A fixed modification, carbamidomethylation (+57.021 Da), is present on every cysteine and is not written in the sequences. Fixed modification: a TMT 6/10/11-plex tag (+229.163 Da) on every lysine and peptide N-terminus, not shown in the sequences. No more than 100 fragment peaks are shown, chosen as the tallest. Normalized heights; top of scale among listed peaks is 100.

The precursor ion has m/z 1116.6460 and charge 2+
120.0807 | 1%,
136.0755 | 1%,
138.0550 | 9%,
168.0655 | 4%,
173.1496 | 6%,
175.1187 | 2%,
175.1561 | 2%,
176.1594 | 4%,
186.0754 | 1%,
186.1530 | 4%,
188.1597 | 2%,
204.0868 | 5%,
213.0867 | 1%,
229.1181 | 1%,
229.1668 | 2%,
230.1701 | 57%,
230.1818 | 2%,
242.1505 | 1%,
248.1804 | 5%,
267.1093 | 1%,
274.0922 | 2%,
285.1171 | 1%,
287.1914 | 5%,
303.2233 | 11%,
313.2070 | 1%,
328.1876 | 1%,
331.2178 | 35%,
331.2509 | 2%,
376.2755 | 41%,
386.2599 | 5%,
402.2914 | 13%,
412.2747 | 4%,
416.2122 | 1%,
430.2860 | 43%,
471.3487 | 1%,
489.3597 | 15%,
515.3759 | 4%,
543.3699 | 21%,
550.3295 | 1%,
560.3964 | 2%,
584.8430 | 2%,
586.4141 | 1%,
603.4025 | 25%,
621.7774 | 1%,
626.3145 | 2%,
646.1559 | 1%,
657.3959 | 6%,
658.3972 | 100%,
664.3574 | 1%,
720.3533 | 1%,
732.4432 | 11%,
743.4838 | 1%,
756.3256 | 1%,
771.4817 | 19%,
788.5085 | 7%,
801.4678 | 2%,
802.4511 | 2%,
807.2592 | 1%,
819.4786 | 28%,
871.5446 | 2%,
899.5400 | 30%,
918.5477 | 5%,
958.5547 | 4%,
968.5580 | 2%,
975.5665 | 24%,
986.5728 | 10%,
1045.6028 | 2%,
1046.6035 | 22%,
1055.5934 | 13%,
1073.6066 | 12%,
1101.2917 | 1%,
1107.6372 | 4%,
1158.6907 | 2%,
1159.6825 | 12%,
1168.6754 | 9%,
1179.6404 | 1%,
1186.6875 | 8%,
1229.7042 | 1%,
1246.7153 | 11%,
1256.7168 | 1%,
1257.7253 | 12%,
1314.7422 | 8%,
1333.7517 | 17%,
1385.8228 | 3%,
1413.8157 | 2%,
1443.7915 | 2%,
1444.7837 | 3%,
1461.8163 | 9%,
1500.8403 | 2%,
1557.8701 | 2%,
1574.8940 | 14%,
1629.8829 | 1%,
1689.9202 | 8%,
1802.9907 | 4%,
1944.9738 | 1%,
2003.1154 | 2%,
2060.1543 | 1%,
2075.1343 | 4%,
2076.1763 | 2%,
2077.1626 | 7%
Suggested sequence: TVLDLQSSLAGVSENLK [0.99]
PTMs: only the fixed ones; Chemical formula: C92[13C]8H172N22[15N]2O32; Monoisotopic mass: 2231.2779 Da; Precursor error: -0.2 ppm; Share of listed intensity explained: 85%; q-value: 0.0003; Measured neutral mass: 2231.277 Da; Order not shown by the fragments: none
Peak annotations:
  658.3972 b4
  230.1701 tag ion
  430.2860 b2
  376.2755 y1
  331.2178 b1
  899.5400 b6
  819.4786 y5
  603.4025 y3
  975.5665 y7
  1046.6035 y8
  543.3699 b3
  771.4817 b5
  1333.7517 y11
  489.3597 y2
  1574.8940 y13
  1055.5934 b8-H2O
  402.2914 a2
  1159.6825 y9
  1073.6066 b8
  1257.7253 b10
  1246.7153 y10
  732.4432 y4
  303.2233 a1
  986.5728 b7
  1461.8163 y12
  1168.6754 b9-H2O
  1314.7422 b11
  1689.9202 y14
  1186.6875 b9
  918.5477 y6
  1107.6372 p-H2O++
  412.2747 b2-H2O
  515.3759 a3
  1802.9907 y15
  1444.7837 y12-NH3
  1385.8228 a12
  1443.7915 y12-H2O
  1045.6028 a8
  968.5580 b7-H2O
  801.4678 y5-H2O
  1158.6907 a9
  1413.8157 b12
  1500.8403 b13
  871.5446 a6
  1557.8701 y13-NH3
  802.4511 y5-NH3
  471.3487 y2-H2O
  1629.8829 b14
  743.4838 a5
  328.1876 internal-VLD
  242.1505 internal-LQ
  416.2122 internal-LQSS
  1229.7042 y10-NH3
  229.1181 internal-LD

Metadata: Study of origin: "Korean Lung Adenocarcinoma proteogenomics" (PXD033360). The sample was sourced from Homo sapiens. Cryo-pulverized tissue lysed in 8 M urea, reduced, alkylated, LysC/trypsin digested, TMT 10-plex labelled, high-pH reversed-phase fractionated (24 fractions), nanoLC C18 50 cm, 180 min gradient, Q Exactive DDA HCD. Experimental condition: material: lung tissue; clinical group: never-smoker lung adenocarcinoma without EGFR or ALK alteration; extract: tryptic peptides, high-pH reversed-phase fraction, global proteome; fraction: 12. Protein cleavage by trypsin. Instrument and fragmentation method: Q Exactive, HCD.